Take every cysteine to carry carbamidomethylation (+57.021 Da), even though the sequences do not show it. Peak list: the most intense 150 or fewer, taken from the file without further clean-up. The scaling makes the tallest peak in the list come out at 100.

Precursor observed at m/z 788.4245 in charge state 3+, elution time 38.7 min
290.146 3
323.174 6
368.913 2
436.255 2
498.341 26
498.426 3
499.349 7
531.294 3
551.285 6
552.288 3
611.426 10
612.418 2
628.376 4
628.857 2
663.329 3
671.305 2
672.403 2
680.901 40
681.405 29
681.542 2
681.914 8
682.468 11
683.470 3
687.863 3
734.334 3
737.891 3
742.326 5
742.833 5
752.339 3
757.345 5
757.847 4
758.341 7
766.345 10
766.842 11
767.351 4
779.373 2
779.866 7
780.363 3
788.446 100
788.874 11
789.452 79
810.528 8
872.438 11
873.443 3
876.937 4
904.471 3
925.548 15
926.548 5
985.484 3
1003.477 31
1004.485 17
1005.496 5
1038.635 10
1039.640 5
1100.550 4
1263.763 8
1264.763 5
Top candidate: KADSLLDEMPPQLDQAIPLLR
Confidence: very strong
Lower-ranked matches: none
Mods: none; Calculated monoisotopic mass: 2362.2566 Da; Bond coverage: 10 of 20; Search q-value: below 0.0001; Protein: Uncharacterized protein (MXAN_6932, Q1CX27); Neutral mass: 2362.252 Da
Ion assignments: 323.174 int PPQ, 436.255 int PPQL, 498.341 y4, 499.349 y4 iso1, 551.285 int PPQLD, 552.288 int PPQLD iso1, 611.426 y5, 628.376 b6, 663.329 b12++, 672.403 y12-NH3++, 680.901 y12++, 681.405 y12++ iso1, 682.468 y6, 683.470 y6 iso1, 810.528 y7, 872.438 b8, 873.443 b8 iso1, 876.937 b16++, 925.548 y8, 926.548 y8 iso1, 985.484 b9-H2O, 1003.477 b9, 1004.485 b9 iso1, 1005.496 b9 iso2, 1038.635 y9, 1039.640 y9 iso1, 1100.550 b10, 1263.763 y11, 1264.763 y11 iso1

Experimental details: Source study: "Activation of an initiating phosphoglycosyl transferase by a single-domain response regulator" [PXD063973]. The specimen is from Myxococcus xanthus DK 1622. Sample details: strain: DK1622 background; material: cells. For digestion, trypsin was used. How were the spectra acquired? On Orbitrap Exploris 480, using HCD.